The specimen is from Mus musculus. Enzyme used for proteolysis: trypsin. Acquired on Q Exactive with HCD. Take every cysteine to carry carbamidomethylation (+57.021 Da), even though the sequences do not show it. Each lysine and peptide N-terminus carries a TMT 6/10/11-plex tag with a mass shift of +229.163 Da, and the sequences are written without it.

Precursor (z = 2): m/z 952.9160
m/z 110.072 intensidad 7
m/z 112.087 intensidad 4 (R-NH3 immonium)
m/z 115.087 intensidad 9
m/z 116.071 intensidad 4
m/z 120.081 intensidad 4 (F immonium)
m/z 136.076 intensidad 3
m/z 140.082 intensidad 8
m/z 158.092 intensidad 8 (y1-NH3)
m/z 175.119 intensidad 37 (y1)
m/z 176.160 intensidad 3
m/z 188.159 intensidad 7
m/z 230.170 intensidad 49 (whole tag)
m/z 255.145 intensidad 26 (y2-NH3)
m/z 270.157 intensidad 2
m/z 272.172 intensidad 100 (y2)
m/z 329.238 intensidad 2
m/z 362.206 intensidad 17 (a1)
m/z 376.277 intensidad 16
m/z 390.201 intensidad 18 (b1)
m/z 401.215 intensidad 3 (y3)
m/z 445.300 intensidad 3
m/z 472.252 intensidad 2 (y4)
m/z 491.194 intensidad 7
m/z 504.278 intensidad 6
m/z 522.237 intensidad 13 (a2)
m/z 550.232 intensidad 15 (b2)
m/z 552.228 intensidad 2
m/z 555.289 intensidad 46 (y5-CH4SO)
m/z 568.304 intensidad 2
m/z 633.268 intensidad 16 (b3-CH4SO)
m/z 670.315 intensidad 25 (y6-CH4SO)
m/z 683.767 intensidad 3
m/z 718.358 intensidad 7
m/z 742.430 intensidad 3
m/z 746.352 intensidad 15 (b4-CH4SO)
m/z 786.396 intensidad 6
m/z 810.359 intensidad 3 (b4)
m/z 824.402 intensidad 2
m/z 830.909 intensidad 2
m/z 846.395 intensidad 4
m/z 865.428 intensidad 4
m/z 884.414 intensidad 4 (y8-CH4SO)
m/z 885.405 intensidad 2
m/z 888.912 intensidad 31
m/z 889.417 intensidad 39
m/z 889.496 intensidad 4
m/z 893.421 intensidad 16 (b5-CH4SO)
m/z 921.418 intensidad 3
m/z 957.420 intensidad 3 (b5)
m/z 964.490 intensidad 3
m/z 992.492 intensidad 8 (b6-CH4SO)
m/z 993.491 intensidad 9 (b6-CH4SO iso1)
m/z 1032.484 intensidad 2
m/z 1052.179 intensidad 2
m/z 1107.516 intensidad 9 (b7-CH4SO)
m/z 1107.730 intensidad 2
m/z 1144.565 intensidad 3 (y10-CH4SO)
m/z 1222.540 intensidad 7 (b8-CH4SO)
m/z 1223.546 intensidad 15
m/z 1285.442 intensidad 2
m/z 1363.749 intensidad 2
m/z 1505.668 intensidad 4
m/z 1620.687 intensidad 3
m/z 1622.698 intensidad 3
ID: CCM[Oxidation]LFVDDM[Oxidation]AEPR
Confidence in the match: 99%
Other candidates: n/a
Calculated monoisotopic mass: 1903.8140 Da; Precursor error: +1.8 ppm; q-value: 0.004; Protein: Cell cycle and apoptosis regulator protein 2 (Ccar2, Q8VDP4); Protein positions: 324-336; Protein's organism: Mus musculus; Neutral mass: 1903.817 Da